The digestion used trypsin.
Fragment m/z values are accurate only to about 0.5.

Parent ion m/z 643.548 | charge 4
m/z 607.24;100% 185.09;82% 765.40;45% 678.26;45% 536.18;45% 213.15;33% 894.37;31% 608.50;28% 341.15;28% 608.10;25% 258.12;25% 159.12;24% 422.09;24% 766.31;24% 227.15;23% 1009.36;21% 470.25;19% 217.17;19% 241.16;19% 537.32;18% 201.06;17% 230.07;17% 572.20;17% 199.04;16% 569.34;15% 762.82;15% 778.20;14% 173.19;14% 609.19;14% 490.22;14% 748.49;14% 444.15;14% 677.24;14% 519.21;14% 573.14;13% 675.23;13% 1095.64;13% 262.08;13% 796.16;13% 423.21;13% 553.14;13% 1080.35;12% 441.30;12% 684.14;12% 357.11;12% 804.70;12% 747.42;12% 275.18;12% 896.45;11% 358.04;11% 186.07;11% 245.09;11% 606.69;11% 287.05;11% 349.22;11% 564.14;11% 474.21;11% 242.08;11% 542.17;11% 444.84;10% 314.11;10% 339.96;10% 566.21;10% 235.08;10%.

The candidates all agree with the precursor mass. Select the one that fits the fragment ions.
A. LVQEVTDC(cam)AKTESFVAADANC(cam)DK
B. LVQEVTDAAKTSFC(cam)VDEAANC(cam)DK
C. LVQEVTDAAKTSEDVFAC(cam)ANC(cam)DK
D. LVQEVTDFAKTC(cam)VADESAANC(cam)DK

D, sequence LVQEVTDFAKTC(cam)VADESAANC(cam)DK.

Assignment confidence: 99%
Peak identities: 185.09: a2; 213.15: b2; 245.09: y2-NH3; 262.08: y2; 341.15: b3; 422.09: y3; 470.25: b4; 519.21: y4-NH3; 536.18: y4; 537.32: y4 isotope; 569.34: b5; 607.24: y5; 608.10: y5 isotope; 678.26: y6; 765.40: y7; 766.31: y7 isotope; 894.37: y8; 1009.36: y9; 1080.35: y10